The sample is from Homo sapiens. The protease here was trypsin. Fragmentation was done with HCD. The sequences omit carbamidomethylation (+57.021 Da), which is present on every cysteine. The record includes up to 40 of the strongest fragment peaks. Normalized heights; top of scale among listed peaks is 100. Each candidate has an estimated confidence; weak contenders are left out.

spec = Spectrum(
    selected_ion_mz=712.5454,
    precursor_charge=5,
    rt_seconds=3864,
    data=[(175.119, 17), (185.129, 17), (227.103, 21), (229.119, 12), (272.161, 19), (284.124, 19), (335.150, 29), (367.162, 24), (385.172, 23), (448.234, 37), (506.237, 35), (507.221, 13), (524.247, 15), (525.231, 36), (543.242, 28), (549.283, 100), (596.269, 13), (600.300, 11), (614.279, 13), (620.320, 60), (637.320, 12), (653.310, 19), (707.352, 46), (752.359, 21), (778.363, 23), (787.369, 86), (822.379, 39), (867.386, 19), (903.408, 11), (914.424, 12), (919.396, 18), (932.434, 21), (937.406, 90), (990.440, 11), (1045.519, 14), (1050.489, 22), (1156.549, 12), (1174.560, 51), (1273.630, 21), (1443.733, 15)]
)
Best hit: LASPSGSTSSGLEVVAPEGTSAPGGGPGTLDDSATICR
Match confidence: secure
Modifications: only the fixed ones
Mass error: +3.2 ppm
Explained intensity: 81%
Source protein: Transcription intermediary factor 1-beta (TRIM28, Q13263)
Organism: Homo sapiens
Stretches of unproven order: L1-A2, P4-S7, T8-G11, V15-A16, P17-A22, P23-G26, P27-T29
Interpreted peaks: 175.119 -> y(1)+; 335.150 -> y(2)+; 448.234 -> y(3)+; 549.283 -> y(4)+; 620.320 -> y(5)+; 707.352 -> y(6)+; 822.379 -> y(7)+; 937.406 -> y(8)+; 1050.489 -> y(9)+; 653.310 -> y(12)++; 787.369 -> y(16)++; 185.129 -> b(2)+; 272.161 -> b(3)+; 600.300 -> b(7)+; 932.434 -> b(11)+; 1045.519 -> b(12)+; 1174.560 -> b(13)+; 1273.630 -> b(14)+; 1443.733 -> b(16)+; 919.396 -> y(8)-H2O+; 596.269 -> y(11)-NH3++; 778.363 -> y(16)-H2O++; 914.424 -> b(11)-H2O+; 1156.549 -> b(13)-H2O+; 227.103 -> internal PE; 229.119 -> internal EV; 284.124 -> internal PEG; 385.172 -> internal PEGT; 543.242 -> internal PEGTSA